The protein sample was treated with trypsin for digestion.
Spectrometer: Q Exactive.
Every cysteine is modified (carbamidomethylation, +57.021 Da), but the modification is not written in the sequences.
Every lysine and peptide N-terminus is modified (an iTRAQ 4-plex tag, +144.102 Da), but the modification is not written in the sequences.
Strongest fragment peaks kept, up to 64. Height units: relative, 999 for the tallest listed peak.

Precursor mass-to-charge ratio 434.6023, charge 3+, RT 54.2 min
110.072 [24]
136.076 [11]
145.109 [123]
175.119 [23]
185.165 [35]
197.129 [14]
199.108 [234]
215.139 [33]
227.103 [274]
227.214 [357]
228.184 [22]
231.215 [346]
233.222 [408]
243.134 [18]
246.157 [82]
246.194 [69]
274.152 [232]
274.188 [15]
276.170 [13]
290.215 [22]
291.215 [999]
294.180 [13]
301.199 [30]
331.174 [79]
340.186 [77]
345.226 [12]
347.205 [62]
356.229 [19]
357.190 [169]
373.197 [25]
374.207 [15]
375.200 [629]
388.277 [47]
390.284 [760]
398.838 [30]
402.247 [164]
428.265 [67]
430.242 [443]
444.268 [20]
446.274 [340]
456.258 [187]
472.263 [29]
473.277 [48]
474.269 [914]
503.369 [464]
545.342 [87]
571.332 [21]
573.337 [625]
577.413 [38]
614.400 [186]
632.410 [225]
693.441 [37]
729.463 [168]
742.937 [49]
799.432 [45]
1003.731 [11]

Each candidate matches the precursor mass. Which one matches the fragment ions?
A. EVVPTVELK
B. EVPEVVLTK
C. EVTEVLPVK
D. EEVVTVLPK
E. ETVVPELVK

E

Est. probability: 99%
Peaks accounted for:
145.109 tag ion
197.129 internal VP
199.108 internal PE-CO
215.139 internal EL-CO
227.103 internal PE
243.134 internal EL
246.157 a(1)
274.152 b(1)
274.188 y(1)-NH3
291.215 y(1)
340.186 internal PEL
347.205 a(2)
356.229 y(5)-H2O++
357.190 b(2)-H2O
375.200 b(2)
390.284 y(2)
446.274 a(3)
456.258 b(3)-H2O
474.269 b(3)
503.369 y(3)
545.342 a(4)
573.337 b(4)
614.400 y(4)-H2O
632.410 y(4)
729.463 y(5)
799.432 b(6)